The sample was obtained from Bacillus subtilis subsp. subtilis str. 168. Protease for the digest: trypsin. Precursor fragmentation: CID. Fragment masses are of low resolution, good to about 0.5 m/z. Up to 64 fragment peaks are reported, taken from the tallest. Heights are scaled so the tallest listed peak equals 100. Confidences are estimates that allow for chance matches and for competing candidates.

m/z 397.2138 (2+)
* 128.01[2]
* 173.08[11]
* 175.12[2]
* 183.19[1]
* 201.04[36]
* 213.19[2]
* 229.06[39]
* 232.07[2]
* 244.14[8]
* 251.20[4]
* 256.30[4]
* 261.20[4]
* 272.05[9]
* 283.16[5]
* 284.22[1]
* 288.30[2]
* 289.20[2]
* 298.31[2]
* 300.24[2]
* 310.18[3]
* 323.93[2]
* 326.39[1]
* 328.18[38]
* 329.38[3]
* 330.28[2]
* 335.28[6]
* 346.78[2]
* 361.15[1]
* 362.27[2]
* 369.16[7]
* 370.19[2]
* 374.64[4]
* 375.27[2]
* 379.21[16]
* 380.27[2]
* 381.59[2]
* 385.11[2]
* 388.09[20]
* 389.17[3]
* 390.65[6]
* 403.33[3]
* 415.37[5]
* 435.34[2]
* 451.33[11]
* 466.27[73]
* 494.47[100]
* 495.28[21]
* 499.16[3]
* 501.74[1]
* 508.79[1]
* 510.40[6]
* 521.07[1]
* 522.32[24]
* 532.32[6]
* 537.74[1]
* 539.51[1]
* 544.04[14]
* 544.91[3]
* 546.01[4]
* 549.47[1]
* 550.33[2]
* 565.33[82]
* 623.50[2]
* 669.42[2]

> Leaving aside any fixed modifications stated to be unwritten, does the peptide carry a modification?
No, nothing to report.

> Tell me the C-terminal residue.
Arginine, symbol R.

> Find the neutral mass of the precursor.
The calculation (m/z − 1.00728) × 2 returns 792.413 Da.

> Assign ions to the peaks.
565.33: y5, 466.27: y4, 229.06: b2, 328.18: b3, 201.04: a2, 388.09: precursor-H2O^2, 379.21: y3, 283.16: y5^2, 415.37: b4, 310.18: b3-H2O, 362.27: y3-NH3, 380.27: y3 13C

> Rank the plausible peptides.
DLVSFGR
ID confidence: probable